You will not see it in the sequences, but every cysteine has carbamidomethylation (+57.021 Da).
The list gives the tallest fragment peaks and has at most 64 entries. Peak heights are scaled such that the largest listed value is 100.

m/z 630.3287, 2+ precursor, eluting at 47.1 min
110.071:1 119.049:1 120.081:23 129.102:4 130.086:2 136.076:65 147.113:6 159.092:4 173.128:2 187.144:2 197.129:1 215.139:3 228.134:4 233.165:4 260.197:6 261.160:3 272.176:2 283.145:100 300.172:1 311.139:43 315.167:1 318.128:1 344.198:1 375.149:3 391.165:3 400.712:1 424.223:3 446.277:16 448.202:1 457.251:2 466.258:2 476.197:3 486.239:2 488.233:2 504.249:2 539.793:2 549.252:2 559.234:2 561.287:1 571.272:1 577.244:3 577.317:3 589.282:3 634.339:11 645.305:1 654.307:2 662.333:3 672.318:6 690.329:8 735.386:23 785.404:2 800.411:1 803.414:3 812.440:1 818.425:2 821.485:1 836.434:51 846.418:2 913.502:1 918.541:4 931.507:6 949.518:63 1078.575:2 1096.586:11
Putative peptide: YFLTTGMWLK
Estimated probability: 0.99
Next best: none close
Calculated monoisotopic mass: 1258.6420 Da
Cleavages seen: 9 of 9
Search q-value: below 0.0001
Residues the ladder does not order: none
Marked peaks:
120.081: immonium F
129.102: y1-H2O
130.086: y1-NH3
136.076: immonium Y
147.113: y1
159.092: immonium W
187.144: int. LT-CO
197.129: int. LT-H2O
215.139: int. LT
233.165: int. FL-CO
260.197: y2
261.160: int. FL
272.176: int. WL-CO
283.145: a2
300.172: int. WL
311.139: b2
318.128: int. MW
375.149: int. GMW
391.165: int. TTGM
424.223: b3
446.277: y3
466.258: y8-H2O++
476.197: int. TGMW
488.233: int. GMWL
539.793: y9-H2O++
577.317: y4
634.339: y5
735.386: y6
818.425: y7-H2O
836.434: y7
931.507: y8-H2O
949.518: y8
1078.575: y9-H2O
1096.586: y9

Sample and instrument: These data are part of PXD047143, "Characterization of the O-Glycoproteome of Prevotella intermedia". The sample is from Prevotella intermedia ATCC 25611 = DSM 20706. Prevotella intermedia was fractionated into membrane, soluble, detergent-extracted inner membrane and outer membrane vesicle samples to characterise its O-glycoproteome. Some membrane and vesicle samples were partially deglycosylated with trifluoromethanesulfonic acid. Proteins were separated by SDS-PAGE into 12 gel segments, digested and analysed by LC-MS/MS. Peptides were produced with trypsin as the protease. The data come from Orbitrap Fusion Lumos.